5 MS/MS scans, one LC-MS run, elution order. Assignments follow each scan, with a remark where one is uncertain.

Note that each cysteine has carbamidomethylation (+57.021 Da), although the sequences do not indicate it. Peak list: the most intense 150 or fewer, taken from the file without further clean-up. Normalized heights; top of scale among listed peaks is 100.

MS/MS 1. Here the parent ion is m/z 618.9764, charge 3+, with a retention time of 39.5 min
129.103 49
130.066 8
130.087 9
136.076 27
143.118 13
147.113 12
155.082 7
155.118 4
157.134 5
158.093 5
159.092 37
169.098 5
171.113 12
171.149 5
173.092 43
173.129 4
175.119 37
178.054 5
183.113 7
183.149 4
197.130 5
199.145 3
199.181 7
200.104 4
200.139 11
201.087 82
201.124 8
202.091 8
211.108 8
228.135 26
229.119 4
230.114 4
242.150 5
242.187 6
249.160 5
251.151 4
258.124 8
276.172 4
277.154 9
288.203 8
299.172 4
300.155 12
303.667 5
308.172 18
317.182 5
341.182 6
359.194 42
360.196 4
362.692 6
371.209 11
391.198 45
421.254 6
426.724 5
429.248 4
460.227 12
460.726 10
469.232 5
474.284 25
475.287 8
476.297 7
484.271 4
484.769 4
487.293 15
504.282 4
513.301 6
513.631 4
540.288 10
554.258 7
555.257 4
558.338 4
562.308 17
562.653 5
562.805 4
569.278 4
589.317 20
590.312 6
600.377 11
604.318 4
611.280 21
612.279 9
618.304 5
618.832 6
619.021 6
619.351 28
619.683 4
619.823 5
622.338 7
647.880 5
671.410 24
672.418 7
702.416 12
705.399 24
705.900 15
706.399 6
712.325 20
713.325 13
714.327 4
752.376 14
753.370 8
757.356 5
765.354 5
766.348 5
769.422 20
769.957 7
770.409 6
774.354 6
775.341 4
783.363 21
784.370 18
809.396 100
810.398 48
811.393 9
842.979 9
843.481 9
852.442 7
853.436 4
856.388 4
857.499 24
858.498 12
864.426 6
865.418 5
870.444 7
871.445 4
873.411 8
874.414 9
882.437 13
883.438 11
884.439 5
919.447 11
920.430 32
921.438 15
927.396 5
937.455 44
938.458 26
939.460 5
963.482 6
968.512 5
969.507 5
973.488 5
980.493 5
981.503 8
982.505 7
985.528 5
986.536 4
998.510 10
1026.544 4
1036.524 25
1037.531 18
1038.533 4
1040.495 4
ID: IQGMNTEVVVATGYTDR selected as M+1 (0.50); else IEGMNTEVVVATGYTDR (0.40)
Annotation, taking the likeliest candidate: 175.119 (y1), 391.198 (y3), 554.258 (y4), 611.280 (y5), 712.325 (y6), 783.363 (y7), 882.437 (y8), 981.503 (y9), 242.150 (b2), 299.172 (b3), 774.354 (b7), 873.411 (b8), 158.093 (y1-NH3), 765.354 (y7-H2O), 766.348 (y7-NH3), 864.426 (y8-H2O), 865.418 (y8-NH3), 963.482 (y9-H2O), 856.388 (b8-NH3), 136.076 (Imm-Y), 555.257 (y4 isotope), 612.279 (y5 isotope), 713.325 (y6 isotope), 714.327 (y6 2nd isotope), 784.370 (y7 isotope), 874.414 (b8 isotope), 883.438 (y8 isotope), 884.439 (y8 2nd isotope), 982.505 (y9 isotope)

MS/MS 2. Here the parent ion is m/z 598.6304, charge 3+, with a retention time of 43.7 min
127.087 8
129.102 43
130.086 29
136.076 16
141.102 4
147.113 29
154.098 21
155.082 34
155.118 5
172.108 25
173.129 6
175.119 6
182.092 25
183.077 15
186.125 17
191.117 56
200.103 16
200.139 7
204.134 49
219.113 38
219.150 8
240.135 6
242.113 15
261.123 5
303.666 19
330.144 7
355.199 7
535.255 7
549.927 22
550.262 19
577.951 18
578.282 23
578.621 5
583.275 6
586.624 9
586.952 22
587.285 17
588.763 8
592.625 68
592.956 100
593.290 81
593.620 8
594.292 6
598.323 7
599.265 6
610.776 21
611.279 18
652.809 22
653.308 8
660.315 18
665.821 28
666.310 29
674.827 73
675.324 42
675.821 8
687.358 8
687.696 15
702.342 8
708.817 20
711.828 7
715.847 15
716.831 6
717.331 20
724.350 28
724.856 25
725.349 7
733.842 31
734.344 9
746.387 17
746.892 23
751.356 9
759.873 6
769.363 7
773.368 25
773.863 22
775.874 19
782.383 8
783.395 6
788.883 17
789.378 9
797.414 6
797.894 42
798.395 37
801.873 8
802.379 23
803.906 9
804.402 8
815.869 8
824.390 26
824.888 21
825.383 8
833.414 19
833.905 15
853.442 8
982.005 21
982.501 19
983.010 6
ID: unknown

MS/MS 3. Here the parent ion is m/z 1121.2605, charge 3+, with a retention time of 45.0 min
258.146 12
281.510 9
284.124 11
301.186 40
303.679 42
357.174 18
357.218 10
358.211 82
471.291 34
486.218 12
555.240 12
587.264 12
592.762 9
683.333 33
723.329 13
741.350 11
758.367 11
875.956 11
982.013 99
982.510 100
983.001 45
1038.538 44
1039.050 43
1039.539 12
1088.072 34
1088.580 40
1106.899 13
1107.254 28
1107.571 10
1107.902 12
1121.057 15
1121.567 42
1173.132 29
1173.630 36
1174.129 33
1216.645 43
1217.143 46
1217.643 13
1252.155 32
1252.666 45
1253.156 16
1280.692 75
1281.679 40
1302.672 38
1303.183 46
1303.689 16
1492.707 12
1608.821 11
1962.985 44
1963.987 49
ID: no reliable match

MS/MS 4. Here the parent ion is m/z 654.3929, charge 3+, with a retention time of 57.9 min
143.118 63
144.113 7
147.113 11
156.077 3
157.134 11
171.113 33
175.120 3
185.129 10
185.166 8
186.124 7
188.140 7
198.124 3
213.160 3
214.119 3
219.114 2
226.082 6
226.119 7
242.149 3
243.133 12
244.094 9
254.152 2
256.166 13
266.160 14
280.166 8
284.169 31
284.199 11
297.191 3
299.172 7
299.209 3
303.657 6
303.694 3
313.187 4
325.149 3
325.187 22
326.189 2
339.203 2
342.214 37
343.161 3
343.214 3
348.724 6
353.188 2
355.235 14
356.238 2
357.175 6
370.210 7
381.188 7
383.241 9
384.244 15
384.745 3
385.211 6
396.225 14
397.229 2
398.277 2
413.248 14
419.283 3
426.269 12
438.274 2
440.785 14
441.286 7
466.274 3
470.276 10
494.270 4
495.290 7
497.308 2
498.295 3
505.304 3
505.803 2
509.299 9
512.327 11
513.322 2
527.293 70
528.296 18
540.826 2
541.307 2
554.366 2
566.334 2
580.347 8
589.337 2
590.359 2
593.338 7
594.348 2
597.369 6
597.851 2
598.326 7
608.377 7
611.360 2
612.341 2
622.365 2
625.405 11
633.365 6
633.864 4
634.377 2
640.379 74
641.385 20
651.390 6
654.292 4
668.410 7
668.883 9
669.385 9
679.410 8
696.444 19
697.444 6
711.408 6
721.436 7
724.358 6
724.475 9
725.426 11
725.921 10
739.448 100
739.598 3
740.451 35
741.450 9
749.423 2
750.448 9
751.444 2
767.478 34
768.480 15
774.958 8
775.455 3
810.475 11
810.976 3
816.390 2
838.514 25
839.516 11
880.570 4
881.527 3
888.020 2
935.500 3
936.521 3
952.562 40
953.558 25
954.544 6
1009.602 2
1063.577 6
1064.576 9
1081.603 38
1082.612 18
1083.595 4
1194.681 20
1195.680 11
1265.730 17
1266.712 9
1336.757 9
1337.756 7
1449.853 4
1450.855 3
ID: no confident match

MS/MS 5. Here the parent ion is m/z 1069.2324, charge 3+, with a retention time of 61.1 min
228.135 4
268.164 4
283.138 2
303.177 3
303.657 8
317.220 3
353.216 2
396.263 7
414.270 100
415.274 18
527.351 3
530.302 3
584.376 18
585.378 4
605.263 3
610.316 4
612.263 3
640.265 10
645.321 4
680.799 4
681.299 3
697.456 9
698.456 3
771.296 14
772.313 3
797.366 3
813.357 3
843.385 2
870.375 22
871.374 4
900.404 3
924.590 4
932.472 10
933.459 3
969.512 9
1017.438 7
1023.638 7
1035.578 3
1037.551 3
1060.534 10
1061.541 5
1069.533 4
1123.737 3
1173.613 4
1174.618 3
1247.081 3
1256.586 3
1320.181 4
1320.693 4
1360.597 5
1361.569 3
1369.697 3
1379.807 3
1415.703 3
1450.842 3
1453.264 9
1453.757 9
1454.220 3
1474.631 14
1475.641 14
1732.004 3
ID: no peptide assigned

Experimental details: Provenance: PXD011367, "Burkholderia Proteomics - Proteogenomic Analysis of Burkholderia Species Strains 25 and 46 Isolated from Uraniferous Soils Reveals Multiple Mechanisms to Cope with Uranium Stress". The sample was taken from Burkholderia sp. H5.7(2011). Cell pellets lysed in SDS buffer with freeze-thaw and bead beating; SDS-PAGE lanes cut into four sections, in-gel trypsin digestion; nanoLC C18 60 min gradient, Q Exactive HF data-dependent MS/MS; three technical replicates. Experimental condition: strain: SRS-46; genome: SAMN08567954; material: cells; treatment: untreated (no uranium); dose: 0 µM uranium; time: 1 day; medium: 4 M medium with 0.04% yeast extract. Proteolysis: trypsin.